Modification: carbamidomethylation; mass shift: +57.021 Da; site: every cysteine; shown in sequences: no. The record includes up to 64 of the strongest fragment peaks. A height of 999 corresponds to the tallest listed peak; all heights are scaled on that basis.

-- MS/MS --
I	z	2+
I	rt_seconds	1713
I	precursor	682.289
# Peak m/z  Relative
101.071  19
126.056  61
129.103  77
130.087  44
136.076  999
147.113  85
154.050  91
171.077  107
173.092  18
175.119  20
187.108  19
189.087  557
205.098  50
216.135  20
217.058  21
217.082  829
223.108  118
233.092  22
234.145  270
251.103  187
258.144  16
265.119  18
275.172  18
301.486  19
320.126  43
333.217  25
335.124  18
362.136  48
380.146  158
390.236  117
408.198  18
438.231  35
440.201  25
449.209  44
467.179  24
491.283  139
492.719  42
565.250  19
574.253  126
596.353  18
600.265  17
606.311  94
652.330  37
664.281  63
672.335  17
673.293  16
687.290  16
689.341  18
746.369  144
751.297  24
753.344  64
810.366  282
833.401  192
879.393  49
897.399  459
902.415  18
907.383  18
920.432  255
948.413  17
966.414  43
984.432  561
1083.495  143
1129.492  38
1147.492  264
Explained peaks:
147.113  y1
234.145  y2
333.217  y3
390.236  y4
491.283  y5
606.311  y6
753.344  y7
810.366  y8
897.399  y9
984.432  y10
492.719  y10^2+
1147.492  y11
574.253  y11^2+
217.082  b2
380.146  b3
467.179  b4
129.103  y1-H2O
130.087  y1-NH3
216.135  y2-H2O
746.369  y8-CH4SO
833.401  y9-CH4SO
879.393  y9-H2O
440.201  y9-H2O^2+
920.432  y10-CH4SO
966.414  y10-H2O
1083.495  y11-CH4SO
1129.492  y11-H2O
565.250  y11-H2O^2+
362.136  b3-H2O
189.087  a2
187.108  int(VS)
223.108  int(YS-CO)
233.092  int(YS-H2O)
251.103  int(YS)
258.144  int(TGV)
136.076  imm Y
Candidates, best first:
#1 SEYSSGM(+15.99)DTGVSK (firm, 99%)
Mods: oxidation on M7; Explained intensity: 88%; Backbone bonds with an ion: 11 of 12; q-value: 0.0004; Organism: Gallus gallus; Neutral mass: 1362.563 Da

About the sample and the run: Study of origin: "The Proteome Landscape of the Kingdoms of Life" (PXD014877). Cleavage enzyme: trypsin. How were the spectra acquired? On Q Exactive, using HCD.